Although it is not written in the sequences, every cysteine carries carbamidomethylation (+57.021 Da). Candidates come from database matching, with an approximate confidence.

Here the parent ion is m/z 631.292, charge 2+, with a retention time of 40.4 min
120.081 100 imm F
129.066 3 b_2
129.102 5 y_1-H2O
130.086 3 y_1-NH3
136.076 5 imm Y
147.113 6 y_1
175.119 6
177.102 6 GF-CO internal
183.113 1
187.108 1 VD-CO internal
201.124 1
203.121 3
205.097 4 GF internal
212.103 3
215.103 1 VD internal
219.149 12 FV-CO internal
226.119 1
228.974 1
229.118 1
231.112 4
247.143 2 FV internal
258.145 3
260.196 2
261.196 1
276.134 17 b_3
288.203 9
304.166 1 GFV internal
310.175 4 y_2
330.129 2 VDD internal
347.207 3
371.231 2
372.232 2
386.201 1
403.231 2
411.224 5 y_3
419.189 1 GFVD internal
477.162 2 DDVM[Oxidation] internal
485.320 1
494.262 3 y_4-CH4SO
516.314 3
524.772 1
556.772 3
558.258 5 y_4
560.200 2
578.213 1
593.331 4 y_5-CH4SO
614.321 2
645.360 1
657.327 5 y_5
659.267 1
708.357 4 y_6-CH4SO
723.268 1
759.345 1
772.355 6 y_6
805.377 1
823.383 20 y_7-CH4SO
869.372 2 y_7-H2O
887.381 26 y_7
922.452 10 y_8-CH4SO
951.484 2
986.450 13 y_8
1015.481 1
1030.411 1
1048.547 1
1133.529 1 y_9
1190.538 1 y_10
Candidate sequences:
1) AGFVDDVM[Oxidation]TYK, high
Molecular formula: C56H84N12O19S; Calculated mass: 1260.5696 Da; Backbone bonds with an ion: 10 of 10; Neutral mass: 1260.569 Da; Residues the ladder does not order: none

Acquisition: The sample: organism: Metallosphaera javensis; material: whole cells; treatment: none (host monoculture). Proteins were cut into peptides with trypsin. How were the spectra acquired? On Orbitrap Exploris 480, using HCD.